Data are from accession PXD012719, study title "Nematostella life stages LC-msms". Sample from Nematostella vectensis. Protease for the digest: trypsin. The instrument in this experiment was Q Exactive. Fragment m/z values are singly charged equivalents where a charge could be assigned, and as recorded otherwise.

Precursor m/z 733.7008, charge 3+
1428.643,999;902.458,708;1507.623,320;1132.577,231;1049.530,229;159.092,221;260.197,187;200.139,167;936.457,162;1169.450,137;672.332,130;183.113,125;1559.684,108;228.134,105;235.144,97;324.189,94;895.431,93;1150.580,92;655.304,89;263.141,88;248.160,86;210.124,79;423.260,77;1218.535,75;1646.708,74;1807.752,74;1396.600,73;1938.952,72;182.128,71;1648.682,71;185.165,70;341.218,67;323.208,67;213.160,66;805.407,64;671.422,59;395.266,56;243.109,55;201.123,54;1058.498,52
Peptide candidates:
- QVIVLSMPGESYGHYYDLK: 90%
Formula: C101H151N23O30S
Precursor mass error: +4.0 ppm
Share of listed intensity explained: 38%
Neutral mass: 2198.081 Da
Stretches of unproven order: Q1-V2, V4-L5, P8-S11, G13-D17, L18-K19
Assigned peaks:
1428.643,999 y12;902.458,708 n/a;1507.623,320 n/a;1132.577,231 n/a;1049.530,229 n/a;159.092,221 n/a;260.197,187 y2;200.139,167 a2;936.457,162 n/a;1169.450,137 n/a;672.332,130 n/a;183.113,125 n/a;1559.684,108 y13;228.134,105 b2;235.144,97 n/a;324.189,94 b3-NH3;895.431,93 y7;1150.580,92 n/a;655.304,89 n/a;263.141,88 n/a;248.160,86 n/a;210.124,79 b2-H2O;423.260,77 b4-NH3;1218.535,75 n/a;1646.708,74 y14;1807.752,74 n/a;1396.600,73 n/a;1938.952,72 n/a;182.128,71 n/a;1648.682,71 n/a;185.165,70 n/a;341.218,67 b3;323.208,67 b3-H2O;213.160,66 n/a;805.407,64 n/a;671.422,59 n/a;395.266,56 n/a;243.109,55 n/a;201.123,54 n/a;1058.498,52 y8